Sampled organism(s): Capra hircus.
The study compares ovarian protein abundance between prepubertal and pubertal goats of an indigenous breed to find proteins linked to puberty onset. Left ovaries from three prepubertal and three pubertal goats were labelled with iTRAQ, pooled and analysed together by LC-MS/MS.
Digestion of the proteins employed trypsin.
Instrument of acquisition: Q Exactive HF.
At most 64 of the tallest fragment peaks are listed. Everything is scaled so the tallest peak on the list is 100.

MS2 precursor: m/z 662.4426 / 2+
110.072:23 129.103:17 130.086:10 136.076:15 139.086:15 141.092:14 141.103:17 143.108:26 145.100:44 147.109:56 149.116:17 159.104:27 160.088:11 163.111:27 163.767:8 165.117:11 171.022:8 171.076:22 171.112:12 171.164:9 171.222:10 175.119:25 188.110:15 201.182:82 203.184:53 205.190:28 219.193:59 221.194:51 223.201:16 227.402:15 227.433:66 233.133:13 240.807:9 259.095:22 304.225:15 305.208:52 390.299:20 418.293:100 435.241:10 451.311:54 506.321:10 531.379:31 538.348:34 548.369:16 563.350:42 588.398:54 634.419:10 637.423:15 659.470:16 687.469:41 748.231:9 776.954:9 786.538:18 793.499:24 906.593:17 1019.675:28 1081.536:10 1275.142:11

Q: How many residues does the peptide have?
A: 7 residues.

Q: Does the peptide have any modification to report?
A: Yes, the peptide bears an iTRAQ 8-plex tag on the N-terminus and an iTRAQ 8-plex tag on K7.

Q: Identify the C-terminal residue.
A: Lysine [K].

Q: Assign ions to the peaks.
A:
451.311  y1 +K(+304.21)
538.348  y2 +S
637.423  y3 +V
793.499  y5 +GV
906.593  y6 +L
418.293  b1 +(+304.21)-L
531.379  b2 +L
588.398  b3 +G
687.469  b4 +V
786.538  b5 +V
390.299  a1
659.470  a4

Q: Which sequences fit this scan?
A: (+304.21)-LLGVVSK(+304.21)
Estimated probability: 98%

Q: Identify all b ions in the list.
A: b1, b2, b3, b4 and b5.

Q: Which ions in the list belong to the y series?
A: y1, y2, y3, y5 and y6.

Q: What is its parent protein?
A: Tyrosine-protein kinase receptor (A0A8C2XTM4), residues 1154 to 1160; number of other genes with the same peptide: 2.